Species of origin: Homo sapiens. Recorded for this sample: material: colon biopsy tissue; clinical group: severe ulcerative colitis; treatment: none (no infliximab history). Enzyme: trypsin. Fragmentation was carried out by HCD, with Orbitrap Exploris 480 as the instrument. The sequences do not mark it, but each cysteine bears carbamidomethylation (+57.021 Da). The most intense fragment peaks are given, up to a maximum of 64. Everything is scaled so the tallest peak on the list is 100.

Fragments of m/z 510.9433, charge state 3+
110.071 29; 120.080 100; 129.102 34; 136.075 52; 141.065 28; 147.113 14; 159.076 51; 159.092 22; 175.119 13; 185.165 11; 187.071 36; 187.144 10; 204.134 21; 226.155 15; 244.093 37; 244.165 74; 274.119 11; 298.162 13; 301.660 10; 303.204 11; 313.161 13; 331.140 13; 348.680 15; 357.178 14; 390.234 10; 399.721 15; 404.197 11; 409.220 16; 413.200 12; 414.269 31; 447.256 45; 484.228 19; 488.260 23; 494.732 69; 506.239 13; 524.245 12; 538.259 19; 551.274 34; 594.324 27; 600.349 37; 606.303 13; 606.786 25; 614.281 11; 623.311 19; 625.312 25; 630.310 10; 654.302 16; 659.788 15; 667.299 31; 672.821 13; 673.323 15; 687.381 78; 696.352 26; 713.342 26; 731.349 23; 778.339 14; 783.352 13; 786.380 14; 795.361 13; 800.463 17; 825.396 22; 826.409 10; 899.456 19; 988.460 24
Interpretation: VDKDTATLSWGLPK (99%)
Calculated mass: 1529.8090 Da; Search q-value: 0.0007; Source protein: Neural cell adhesion molecule L1-like protein (CHL1, O00533); Precursor neutral mass: 1529.808 Da
Fragment annotation: y6 (687.381), y2 (244.165), y5 (600.349), y1-H2O (129.102), y4 (414.269), b7-H2O (713.342), b7 (731.349), W immonium (159.092), y7 (800.463), y2-H2O (226.155), b7-H2O++ (357.178), y1 (147.113), SWG internal (331.140), b6 (630.310)